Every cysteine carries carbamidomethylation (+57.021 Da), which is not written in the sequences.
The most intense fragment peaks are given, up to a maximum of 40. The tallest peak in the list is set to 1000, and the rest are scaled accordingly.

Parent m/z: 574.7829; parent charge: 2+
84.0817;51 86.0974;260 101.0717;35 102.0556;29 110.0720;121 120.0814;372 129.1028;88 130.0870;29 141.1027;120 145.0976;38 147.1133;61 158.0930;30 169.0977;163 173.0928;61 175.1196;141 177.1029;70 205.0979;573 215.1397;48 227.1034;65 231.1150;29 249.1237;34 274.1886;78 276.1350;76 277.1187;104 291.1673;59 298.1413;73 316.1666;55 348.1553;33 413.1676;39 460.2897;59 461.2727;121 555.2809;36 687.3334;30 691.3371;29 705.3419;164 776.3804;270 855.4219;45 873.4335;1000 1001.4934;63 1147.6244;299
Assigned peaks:
imm. K-NH3: 84.0817
imm. L/I: 86.0974
imm. E: 102.0556
imm. F: 120.0814
y1-H2O: 129.1028
y1-NH3: 130.0870
internal-AP-CO: 141.1027
y1: 147.1133
internal-AP: 169.0977
a2: 177.1029
b2: 205.0979
b3: 276.1350
y3: 291.1673
internal-PAE: 298.1413
internal-PAED: 413.1676
y5: 461.2727
y7-H2O: 687.3334
y7: 705.3419
y8: 776.3804
y9-H2O: 855.4219
y9: 873.4335
y11: 1001.4934
Suggested sequence: FGAPAEDGLGSK (99%)
Mods: none | Chemical formula: C50H77N13O18 | Monoisotopic mass: 1147.5510 Da | Precursor error: +0.3 ppm | Cleavages seen: 8 of 11 | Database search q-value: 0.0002 | Source protein: 2-oxoglutarate oxidoreductase subunit KorB (korB, A0ABY3Z4E1) | Protein positions: 254-265 | Species: Streptomyces rimosus

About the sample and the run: This one is from Streptomyces rimosus subsp. rimosus. Protein digestion was performed with trypsin. Instrument = Q Exactive HF. The peak lists were processed by MaxQuant, which moves fragments of known charge to their 1+ m/z.